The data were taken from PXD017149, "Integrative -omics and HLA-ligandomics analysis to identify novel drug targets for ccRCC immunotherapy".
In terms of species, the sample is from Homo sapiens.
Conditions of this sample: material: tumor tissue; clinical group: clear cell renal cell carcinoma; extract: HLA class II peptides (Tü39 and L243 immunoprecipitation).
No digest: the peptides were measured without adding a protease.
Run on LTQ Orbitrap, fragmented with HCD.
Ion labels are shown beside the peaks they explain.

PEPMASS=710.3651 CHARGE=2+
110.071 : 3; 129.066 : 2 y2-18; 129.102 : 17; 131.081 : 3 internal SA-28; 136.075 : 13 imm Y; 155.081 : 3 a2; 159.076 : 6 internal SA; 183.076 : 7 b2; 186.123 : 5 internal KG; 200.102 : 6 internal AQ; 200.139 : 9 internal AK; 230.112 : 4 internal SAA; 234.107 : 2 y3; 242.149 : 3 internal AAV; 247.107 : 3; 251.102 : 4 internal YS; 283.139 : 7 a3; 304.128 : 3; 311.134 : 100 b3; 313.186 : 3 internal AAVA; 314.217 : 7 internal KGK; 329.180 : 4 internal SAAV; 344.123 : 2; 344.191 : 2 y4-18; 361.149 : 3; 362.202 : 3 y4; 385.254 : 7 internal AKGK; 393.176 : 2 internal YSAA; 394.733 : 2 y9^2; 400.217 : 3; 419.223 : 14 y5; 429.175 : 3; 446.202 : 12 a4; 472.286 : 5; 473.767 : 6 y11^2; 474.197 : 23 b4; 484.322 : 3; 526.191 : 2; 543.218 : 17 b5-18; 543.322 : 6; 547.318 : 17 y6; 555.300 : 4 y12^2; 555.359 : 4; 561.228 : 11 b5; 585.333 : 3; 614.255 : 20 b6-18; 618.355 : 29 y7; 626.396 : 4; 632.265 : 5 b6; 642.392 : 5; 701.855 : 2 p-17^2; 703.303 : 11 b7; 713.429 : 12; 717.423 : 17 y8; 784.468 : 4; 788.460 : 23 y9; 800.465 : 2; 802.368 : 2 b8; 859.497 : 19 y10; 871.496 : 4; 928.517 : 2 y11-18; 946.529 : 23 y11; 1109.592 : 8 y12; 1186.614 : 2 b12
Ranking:
  [Gln->pyro-Glu]-QAQYSAAVAKGKSAG	secure
Chemical formula: C61H98N18O21 | Theoretical neutral mass: 1418.7154 Da | Precursor mass error: +0.2 ppm | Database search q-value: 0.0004 | Organism: Homo sapiens | Residues the ladder does not order: Q1-A2, S13-G15